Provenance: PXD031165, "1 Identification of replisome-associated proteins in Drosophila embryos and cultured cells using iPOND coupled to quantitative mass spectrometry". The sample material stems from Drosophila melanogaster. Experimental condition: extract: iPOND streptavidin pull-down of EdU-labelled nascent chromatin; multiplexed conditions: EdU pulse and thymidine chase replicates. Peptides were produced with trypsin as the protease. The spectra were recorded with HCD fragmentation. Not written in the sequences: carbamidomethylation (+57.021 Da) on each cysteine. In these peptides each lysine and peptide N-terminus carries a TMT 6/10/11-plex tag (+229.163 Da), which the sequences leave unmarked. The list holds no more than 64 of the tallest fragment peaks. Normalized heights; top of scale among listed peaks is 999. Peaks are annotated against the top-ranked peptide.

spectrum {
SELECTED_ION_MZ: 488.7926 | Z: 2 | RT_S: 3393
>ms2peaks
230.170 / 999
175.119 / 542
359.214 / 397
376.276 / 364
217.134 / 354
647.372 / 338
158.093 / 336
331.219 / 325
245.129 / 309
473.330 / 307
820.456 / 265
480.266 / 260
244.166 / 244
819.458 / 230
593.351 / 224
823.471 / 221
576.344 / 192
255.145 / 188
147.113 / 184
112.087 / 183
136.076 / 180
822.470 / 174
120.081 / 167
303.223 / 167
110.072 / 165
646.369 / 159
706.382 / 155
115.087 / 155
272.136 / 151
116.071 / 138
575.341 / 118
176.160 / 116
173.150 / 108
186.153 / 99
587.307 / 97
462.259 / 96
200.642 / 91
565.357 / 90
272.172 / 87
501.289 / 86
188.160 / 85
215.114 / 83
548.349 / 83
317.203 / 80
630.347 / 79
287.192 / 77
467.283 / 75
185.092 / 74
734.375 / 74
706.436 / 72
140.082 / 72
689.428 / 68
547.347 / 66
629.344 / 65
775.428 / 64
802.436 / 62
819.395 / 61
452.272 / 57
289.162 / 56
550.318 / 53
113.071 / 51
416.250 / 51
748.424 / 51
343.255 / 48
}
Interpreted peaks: 175.12 is y1 +R, 289.16 is y3 +GG, 646.37 is y6 +PFL, 331.22 is b1 +T, 575.34 is b3 +PF, 158.09 is y1-NH3, 215.11 is y2-NH3, 272.14 is y3-NH3, 629.34 is y6-NH3, 303.22 is a1, 547.35 is a3, 112.09 is R-NH3 immonium, 120.08 is F immonium, 230.17 is intact tag
Best hit: TPFLGGR
Est. probability: 0.95
Chemical formula: C42[13C]4H74N11[15N]O11 | Calculated mass: 975.5705 Da | Share of listed intensity explained: 32% | Cleavages seen: 4 of 6 | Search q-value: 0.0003 | Protein's organism: Drosophila melanogaster | Measured neutral mass: 975.571 Da | Residues the ladder does not order: P2-F3